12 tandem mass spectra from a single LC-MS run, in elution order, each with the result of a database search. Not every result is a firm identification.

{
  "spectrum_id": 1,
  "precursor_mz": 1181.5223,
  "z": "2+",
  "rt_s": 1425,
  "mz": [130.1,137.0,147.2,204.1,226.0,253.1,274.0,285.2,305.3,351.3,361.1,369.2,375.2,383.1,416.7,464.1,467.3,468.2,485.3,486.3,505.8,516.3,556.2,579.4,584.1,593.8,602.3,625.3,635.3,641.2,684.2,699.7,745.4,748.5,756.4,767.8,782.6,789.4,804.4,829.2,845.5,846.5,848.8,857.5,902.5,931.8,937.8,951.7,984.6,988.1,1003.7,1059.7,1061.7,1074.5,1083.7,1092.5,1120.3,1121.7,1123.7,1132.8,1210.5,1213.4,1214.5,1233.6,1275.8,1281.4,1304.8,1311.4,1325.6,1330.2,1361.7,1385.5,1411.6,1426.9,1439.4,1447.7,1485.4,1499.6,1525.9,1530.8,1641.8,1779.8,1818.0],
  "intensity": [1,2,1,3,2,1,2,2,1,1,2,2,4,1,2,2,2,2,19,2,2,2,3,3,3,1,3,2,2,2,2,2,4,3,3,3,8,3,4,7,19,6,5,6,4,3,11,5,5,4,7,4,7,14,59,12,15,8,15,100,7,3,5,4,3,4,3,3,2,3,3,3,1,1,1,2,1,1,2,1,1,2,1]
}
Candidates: no reliable match

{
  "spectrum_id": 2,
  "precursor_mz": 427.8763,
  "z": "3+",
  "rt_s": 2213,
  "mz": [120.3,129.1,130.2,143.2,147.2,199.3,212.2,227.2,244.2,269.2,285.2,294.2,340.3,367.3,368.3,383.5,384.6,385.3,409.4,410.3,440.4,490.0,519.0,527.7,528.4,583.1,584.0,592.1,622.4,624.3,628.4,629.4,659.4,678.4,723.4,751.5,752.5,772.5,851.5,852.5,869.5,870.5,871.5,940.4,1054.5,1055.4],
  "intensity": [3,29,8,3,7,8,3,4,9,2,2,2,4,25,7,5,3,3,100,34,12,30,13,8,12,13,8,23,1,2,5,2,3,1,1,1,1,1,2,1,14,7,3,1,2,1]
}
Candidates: unknown

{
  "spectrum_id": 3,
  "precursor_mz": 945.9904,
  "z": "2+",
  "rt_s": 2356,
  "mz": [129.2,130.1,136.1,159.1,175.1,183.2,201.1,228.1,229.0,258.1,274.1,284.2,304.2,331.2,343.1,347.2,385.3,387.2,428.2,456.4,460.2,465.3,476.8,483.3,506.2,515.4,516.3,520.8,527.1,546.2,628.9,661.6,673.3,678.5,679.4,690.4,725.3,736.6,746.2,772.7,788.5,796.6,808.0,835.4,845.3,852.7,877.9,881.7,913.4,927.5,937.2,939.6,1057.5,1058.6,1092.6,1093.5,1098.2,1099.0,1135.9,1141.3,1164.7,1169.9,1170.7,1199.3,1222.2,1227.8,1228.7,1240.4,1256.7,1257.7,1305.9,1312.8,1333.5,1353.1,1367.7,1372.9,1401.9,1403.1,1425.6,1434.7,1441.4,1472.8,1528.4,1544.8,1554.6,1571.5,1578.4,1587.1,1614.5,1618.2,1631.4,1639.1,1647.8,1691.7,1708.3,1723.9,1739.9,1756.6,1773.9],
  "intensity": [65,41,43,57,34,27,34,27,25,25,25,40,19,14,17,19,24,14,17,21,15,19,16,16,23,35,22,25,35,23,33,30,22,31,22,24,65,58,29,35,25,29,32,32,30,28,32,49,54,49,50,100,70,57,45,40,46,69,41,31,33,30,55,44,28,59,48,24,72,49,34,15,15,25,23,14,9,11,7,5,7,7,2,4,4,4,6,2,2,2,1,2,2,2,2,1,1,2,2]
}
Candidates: not identified

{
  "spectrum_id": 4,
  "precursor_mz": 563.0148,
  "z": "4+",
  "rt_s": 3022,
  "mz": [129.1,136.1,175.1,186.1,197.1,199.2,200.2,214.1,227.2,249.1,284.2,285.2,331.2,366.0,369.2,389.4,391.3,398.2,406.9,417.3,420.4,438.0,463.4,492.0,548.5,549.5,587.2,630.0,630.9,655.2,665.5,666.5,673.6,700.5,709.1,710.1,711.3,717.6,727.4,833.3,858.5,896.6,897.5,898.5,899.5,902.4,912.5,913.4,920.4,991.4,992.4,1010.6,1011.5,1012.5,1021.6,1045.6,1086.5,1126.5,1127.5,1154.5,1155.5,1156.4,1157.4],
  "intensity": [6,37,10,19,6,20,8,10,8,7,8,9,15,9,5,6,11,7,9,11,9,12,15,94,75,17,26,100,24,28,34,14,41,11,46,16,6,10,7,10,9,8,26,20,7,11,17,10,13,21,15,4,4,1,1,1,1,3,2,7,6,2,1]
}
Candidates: none found

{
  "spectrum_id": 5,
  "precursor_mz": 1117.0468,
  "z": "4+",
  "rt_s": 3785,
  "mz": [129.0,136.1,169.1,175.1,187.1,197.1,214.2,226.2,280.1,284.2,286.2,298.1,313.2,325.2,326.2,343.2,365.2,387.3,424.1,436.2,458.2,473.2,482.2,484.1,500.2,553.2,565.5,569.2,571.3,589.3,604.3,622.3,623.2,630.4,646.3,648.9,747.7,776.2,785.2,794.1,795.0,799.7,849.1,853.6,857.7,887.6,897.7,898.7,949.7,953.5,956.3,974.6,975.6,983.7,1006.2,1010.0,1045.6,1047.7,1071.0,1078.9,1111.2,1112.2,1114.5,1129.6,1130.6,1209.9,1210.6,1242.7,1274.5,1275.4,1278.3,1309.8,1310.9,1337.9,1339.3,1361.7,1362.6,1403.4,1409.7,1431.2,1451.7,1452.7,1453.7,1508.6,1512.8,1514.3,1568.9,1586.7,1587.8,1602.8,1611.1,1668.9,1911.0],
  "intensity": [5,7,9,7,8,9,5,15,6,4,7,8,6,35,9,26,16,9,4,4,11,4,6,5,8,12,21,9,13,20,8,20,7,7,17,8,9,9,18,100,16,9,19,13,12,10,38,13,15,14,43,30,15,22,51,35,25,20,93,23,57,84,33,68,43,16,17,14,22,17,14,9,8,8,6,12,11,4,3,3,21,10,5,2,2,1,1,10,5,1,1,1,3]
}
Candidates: no reliable match

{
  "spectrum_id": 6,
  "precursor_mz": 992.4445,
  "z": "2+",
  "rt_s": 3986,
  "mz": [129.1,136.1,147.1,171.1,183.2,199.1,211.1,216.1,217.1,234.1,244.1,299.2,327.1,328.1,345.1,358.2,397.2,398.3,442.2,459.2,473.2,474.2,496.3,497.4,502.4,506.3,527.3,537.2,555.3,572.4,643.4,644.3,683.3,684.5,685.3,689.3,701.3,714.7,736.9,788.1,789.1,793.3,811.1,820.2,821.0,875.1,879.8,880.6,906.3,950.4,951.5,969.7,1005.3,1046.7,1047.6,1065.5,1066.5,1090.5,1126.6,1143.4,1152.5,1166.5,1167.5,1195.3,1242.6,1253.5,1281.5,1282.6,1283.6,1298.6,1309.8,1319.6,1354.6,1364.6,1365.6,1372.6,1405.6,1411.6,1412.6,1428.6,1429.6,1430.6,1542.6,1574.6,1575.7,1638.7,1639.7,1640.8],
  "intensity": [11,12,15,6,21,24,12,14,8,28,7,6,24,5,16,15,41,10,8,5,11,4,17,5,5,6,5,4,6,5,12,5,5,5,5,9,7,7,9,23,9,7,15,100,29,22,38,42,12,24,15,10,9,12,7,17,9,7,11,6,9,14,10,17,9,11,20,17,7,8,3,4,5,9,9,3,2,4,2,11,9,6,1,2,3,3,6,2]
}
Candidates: no confident match

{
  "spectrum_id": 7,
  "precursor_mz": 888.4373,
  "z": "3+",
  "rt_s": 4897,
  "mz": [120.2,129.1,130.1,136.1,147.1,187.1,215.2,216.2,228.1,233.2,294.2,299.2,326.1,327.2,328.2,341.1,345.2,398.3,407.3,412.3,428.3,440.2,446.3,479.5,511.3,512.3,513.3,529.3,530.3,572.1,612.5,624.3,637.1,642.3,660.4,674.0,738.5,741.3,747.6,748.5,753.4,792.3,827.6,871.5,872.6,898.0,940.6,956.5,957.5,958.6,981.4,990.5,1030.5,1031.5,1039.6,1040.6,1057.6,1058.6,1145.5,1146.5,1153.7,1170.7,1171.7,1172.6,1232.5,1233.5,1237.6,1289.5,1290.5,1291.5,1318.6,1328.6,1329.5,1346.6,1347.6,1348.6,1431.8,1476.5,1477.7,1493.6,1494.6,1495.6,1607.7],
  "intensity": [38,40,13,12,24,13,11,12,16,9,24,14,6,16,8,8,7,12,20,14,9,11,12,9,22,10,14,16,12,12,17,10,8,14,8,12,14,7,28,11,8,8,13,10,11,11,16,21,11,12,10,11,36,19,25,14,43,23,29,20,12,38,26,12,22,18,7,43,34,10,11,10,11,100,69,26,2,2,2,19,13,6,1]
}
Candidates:
#1 M[Oxidation]EPSYGGGLFDM[Oxidation]VKGGAGRLFSNLK - very weak
Peak assignments: 1346.6 is y13, 1347.6 is y13 isotope, 129.1 is y1-H2O, 120.2 is imm(F), 1170.7 is b11, 1145.5 is b22²⁺ or y22²⁺, 747.6 is y14²⁺, 1171.7 is b11 isotope, 147.1 is y1, 1493.6 is y14, 1494.6 is y14 isotope, 674.0 is y13²⁺, 136.1 is imm(Y), 624.3 is y12²⁺ or b5, 341.1 is b6²⁺, 792.3 is b15-H2O²⁺

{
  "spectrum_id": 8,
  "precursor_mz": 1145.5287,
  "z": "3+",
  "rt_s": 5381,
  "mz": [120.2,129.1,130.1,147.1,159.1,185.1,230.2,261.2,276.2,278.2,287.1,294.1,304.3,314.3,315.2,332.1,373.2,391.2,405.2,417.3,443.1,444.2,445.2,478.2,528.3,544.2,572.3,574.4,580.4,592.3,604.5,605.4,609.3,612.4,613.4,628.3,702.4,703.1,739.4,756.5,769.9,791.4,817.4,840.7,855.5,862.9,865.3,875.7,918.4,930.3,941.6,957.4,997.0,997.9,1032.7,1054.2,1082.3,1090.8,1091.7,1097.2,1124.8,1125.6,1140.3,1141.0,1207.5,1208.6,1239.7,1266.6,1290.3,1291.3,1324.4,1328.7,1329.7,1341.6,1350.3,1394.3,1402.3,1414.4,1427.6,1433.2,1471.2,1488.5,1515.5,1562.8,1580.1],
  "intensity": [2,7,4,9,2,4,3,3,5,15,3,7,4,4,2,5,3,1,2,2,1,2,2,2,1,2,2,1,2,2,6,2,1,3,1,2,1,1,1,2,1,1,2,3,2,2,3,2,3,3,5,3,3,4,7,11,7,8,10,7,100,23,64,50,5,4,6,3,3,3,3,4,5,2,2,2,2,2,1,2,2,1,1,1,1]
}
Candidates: no reliable match

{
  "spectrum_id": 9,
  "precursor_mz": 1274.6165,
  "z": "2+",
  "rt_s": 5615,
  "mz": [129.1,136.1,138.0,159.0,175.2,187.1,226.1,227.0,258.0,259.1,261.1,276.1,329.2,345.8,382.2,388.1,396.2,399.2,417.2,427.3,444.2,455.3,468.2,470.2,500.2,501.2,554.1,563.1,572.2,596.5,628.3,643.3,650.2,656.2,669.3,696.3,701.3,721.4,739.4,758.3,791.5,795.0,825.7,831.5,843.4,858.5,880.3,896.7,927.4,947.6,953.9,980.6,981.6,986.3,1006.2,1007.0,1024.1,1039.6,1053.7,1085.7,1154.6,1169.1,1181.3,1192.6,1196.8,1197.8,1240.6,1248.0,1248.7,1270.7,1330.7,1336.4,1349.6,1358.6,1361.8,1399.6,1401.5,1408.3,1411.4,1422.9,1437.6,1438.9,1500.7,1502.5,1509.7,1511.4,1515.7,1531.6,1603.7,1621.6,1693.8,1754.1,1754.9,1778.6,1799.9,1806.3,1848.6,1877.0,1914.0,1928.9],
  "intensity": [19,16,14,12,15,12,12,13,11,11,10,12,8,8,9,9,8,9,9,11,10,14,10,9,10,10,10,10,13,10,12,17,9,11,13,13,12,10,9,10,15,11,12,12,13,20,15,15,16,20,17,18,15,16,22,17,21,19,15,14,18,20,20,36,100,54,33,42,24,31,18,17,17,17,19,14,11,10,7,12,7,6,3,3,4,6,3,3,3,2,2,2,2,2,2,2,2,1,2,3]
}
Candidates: no peptide assigned

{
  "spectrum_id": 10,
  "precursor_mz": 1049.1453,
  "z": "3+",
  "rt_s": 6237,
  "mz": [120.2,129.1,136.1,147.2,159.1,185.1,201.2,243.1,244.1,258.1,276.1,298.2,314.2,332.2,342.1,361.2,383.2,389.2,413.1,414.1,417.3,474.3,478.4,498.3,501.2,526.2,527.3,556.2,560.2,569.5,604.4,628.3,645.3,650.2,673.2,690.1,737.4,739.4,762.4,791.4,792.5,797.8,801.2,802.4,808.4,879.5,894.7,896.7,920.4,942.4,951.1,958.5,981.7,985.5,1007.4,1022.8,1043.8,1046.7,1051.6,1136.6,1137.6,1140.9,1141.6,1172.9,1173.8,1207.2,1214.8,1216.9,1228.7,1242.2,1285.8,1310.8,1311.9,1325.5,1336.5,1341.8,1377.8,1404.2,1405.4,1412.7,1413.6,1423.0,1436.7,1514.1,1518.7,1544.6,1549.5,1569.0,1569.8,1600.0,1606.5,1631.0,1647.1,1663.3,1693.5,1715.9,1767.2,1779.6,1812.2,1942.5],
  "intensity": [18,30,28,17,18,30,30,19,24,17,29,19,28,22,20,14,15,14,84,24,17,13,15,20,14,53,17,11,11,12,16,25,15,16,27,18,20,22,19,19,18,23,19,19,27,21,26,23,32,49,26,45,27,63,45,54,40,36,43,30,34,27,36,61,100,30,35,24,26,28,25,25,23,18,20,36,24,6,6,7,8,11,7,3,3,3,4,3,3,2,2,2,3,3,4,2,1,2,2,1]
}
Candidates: not identified

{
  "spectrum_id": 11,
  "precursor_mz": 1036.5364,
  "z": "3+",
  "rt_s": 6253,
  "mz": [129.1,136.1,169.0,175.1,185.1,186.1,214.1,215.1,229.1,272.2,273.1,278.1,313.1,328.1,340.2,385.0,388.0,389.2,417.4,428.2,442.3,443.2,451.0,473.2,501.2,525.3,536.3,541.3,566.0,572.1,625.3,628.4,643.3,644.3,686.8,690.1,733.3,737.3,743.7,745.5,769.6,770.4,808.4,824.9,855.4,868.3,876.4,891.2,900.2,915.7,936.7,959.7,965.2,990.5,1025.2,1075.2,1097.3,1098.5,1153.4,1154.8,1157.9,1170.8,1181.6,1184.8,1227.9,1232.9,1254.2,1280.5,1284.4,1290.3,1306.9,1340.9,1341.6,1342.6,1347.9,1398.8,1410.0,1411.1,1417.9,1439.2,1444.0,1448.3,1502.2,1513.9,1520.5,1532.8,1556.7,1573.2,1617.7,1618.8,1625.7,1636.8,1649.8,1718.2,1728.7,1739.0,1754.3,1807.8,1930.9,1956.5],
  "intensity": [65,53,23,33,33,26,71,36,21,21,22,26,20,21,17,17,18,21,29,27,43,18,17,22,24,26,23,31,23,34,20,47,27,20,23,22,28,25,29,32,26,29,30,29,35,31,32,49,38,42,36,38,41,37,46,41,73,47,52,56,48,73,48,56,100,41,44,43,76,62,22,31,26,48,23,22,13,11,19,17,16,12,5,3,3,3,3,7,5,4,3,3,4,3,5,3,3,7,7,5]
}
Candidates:
#1 VNVDIINFGEEEVNTEKLTAFVNTLNGK - strong
Bonds covered: 10 of 27 | From protein: 26S proteasome non-ATPase regulatory subunit 4 (Psmd4, O35226) | Position in protein: 136-163 | Taxon: Mus musculus
Peak assignments: 1227.9 is y22²⁺, 1284.4 is y23²⁺, 1097.3 is y20²⁺, 1170.8 is y21²⁺, 214.1 is b2, 129.1 is y1-H2O, 915.7 is b8, 745.5 is y7, 541.3 is b5, 1340.9 is y24²⁺, 428.2 is b4, 313.1 is b3, 1417.9 is y13-NH3, 1439.2 is y26-NH3²⁺ or y26-H2O²⁺, 1444.0 is b26-H2O²⁺, 1930.9 is b17, 1649.8 is y15

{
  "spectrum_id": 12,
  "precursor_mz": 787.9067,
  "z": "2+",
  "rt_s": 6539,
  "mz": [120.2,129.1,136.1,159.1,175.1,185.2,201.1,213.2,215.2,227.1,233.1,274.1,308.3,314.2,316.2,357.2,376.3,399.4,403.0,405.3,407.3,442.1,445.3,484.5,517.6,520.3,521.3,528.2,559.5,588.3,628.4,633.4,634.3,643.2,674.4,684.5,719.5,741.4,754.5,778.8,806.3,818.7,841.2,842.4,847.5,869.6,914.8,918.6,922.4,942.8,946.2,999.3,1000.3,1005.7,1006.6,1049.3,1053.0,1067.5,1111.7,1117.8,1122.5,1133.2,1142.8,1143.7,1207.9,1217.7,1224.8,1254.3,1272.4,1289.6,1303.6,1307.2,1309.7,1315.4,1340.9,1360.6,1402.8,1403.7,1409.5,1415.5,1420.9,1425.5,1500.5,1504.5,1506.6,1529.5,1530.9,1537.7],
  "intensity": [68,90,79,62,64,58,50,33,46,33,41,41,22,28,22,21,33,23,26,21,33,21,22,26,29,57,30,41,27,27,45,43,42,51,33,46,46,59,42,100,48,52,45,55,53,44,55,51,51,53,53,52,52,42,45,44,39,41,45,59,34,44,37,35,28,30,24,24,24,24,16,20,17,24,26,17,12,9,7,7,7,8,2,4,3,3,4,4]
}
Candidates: unassigned

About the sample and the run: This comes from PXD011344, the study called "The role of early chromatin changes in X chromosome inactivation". The sample was taken from Mus musculus. Experimental condition: strain: TX1072 female embryonic stem cell line or derived clone; material: embryonic stem cell nuclear extract; extract: anti-FLAG immunoprecipitation, on-bead digest. Enzyme: trypsin. Instrument: Orbitrap Fusion (fragmentation by HCD). MS2 resolution: low (0.5 m/z tolerance).